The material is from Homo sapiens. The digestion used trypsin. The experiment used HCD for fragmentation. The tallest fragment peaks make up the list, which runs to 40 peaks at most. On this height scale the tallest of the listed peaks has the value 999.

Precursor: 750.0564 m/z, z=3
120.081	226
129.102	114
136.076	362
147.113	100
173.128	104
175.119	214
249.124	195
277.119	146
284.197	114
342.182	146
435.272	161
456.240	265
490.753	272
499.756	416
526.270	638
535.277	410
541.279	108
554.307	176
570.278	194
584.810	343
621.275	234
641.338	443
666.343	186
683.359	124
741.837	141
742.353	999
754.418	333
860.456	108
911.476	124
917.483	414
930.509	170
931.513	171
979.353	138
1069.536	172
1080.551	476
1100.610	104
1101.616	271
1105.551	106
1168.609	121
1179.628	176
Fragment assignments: [(175.119, "y1+"), (554.307, "y4+"), (641.338, "y5+"), (754.418, "y6+"), (917.483, "y7+"), (1080.551, "y8+"), (1179.628, "y9+"), (570.278, "b4+"), (683.359, "b5+"), (342.182, "b5++"), (911.476, "b7+"), (456.240, "b7++"), (499.756, "b8++"), (1069.536, "b9+"), (535.277, "b9++"), (1168.609, "b10+"), (584.810, "b10++"), (666.343, "b11++"), (490.753, "b8-H2O++"), (526.270, "b9-H2O++"), (249.124, "EF-CO internal"), (277.119, "EF internal"), (120.081, "imm F"), (136.076, "imm Y")]
Peptide call: REFHLLDSAVYYLSHLER
Posterior probability: 99%
Mods: none | Molecular formula: C103H154N28O29 | Theoretical neutral mass: 2247.1437 Da | Precursor mass error: +1.7 ppm | Protein match: Guanine nucleotide-binding protein subunit alpha-15 (GNA15, P30679) | Location: 152-169